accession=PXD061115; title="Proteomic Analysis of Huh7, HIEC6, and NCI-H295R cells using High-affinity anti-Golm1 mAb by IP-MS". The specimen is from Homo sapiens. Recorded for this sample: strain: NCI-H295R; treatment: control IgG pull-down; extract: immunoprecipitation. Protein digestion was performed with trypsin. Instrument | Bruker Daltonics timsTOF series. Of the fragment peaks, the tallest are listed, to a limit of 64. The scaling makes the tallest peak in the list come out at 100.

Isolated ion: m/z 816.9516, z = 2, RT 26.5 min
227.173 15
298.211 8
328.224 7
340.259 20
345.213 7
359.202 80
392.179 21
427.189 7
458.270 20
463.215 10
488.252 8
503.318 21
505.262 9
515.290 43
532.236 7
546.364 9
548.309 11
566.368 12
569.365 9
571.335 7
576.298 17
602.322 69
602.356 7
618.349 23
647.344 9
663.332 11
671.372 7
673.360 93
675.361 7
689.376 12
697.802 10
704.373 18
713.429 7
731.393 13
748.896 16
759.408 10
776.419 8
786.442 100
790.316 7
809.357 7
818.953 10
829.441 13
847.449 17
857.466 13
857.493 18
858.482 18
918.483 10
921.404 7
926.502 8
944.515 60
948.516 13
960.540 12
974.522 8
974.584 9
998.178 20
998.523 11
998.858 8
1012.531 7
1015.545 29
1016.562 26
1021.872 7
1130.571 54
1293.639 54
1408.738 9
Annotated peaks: 359.202 -> y3 +PSR, 458.270 -> y4 +V, 515.290 -> y5 +G, 602.322 -> y6 +S, 673.360 -> y7 +A, 786.442 -> y8 +L, 1130.571 -> y12, 1293.639 -> y13 +Y, 227.173 -> b2 +LL, 340.259 -> b3 +I, 503.318 -> b4 +Y, 847.449 -> b8, 960.540 -> b9 +L, 829.441 -> b8-H2O
Candidate sequences:
#1 LLIYAASDLASGVPSR: 0.99
PTMs: none
Precursor mass error: +0.2 ppm
Explained intensity: 50%
Cleavages seen: 9 of 15
Precursor neutral mass: 1631.889 Da